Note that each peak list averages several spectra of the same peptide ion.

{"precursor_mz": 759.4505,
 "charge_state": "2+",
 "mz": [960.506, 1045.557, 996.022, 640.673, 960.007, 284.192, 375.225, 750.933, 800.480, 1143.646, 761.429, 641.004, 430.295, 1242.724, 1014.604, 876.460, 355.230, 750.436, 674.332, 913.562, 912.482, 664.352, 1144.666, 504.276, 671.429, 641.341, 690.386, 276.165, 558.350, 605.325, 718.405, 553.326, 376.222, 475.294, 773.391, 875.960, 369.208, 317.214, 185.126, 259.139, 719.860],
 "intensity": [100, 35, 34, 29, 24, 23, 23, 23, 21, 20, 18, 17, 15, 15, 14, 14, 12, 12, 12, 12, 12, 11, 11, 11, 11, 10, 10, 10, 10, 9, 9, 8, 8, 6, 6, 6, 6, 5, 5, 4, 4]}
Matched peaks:
317.214 → y_3
430.295 → y_4
558.350 → y_5
671.429 → y_6
800.480 → y_7
913.562 → y_8
1014.604 → y_9
1143.646 → y_10
1242.724 → y_11
276.165 → b_2
375.225 → b_3
504.276 → b_4
605.325 → b_5
718.405 → b_6
960.506 → b_8
259.139 → b_2-NH3
750.436 → p-H2O++
750.933 → p-NH3++
284.192 → internal-IGL
355.230 → internal-LQI
376.222 → b_3 13C
1144.666 → y_10 13C
Likeliest peptide: KFVETIELQIGLK
P(correct): 99%
PTMs: none | Formula: C71H120N16O20 | Theoretical neutral mass: 1516.8865 Da | Bonds covered: 9 of 12 | Residues whose order the peaks leave open: K1-F2, G11-K13

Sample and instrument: Source organism: Zea mays. These are CID spectra.